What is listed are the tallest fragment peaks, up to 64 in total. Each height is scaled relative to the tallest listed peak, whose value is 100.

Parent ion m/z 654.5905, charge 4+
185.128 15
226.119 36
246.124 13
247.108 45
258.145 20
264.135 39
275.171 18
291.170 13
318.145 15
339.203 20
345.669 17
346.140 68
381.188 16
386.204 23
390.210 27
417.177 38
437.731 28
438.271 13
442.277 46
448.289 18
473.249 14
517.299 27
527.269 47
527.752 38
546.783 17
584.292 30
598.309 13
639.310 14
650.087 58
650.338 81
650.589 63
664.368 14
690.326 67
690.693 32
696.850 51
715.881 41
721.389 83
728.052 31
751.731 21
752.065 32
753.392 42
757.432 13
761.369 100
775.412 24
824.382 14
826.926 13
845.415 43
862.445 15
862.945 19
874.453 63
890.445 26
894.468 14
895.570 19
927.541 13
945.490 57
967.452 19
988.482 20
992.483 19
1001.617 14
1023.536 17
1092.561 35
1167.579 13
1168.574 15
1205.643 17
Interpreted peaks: 390.210 is y3, 527.269 is y4, 264.135 is y4^2, 690.326 is y5, 345.669 is y5^2, 761.369 is y6, 381.188 is y6^2, 874.453 is y7, 437.731 is y7^2, 945.490 is y8, 473.249 is y8^2, 1092.561 is y9, 546.783 is y9^2, 1205.643 is y10, 715.881 is y12^2, 728.052 is y19^3, 751.731 is y20^3, 775.412 is y21^3, 346.140 is b3-17, 417.177 is b4-17, 527.752 is b10-18^2, 1167.579 is b11-18, 1168.574 is b11-17, 584.292 is b11-18^2, 696.850 is b13-18^2, 753.392 is b14-18^2, 826.926 is b15-18^2, 862.445 is b16-18^2, 650.087 is parent-18^4, 650.338 is parent-17^4, 185.128 is AL internal, 226.119 is PQ internal, 339.203 is LPQ internal, 650.589 is parent-17^4 13C, 752.065 is y20^3 13C, 862.945 is b16-18^2 13C
Peptide candidates: {"QYAALTGTHELPQLFALAYHQSR": "99%"}
PTMs: none
Elemental formula: C119H179N33O34
Monoisotopic mass: 2614.3292 Da
Mass error: +1.4 ppm
Share of listed intensity explained: 67%
Organism: Drosophila melanogaster

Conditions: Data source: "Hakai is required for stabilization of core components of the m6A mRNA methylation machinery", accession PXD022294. The sample under study is from Drosophila melanogaster. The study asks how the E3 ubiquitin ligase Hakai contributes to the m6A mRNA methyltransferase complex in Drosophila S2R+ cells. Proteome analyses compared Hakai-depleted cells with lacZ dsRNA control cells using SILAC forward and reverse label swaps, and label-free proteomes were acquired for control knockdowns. Sample conditions: strain: S2R+; material: cells; genotype: control knockdown (lacZ dsRNA). Proteins were proteolysed with trypsin. For these measurements the instrument was Q Exactive Plus and fragmentation was done by HCD.